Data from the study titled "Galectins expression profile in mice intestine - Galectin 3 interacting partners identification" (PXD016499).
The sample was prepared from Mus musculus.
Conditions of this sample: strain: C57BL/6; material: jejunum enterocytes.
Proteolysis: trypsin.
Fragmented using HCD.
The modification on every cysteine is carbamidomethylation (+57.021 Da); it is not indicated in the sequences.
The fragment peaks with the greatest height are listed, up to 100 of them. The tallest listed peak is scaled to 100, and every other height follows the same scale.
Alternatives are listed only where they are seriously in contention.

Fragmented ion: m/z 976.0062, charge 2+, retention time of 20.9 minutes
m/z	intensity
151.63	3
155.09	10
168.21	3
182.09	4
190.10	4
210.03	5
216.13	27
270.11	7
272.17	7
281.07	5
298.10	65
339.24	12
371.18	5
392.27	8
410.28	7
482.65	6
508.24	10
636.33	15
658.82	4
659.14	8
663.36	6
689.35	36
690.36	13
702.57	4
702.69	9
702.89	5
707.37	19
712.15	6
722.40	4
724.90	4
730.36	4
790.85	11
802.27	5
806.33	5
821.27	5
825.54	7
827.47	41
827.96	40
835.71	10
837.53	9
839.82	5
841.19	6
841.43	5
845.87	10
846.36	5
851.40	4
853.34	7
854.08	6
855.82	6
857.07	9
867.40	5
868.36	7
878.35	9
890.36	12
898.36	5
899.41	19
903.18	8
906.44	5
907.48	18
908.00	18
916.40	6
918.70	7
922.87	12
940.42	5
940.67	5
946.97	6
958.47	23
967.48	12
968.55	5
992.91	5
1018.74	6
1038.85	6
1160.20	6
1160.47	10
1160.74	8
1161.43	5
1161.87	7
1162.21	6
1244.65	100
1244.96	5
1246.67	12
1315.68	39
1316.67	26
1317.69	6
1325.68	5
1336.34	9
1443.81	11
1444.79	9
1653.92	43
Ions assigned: 272.17 y2, 1244.65 y13, 1315.68 y14, 1443.81 y15, 722.40 y15²⁺, 1653.92 y17, 827.47 y17²⁺, 907.48 y18²⁺, 298.10 b2, 508.24 b4, 636.33 b5, 707.37 b6, 689.35 b6-H2O, 270.11 a2, 967.48 p-NH3²⁺, 339.24 int PLK, 371.18 int CPL, 410.28 int PLKA
Leading candidate: HCPLKAPGGPEAGAAHKPR, probability 90%
Modifications: only the fixed ones; Theoretical neutral mass: 1950.0006 Da; Precursor mass error: -1.4 ppm; Intensity explained: 44%; Bonds covered: 6 of 18; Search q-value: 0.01; Precursor neutral mass: 1949.998 Da; Order not shown by the fragments: P3-L4, P7-K17, P18-R19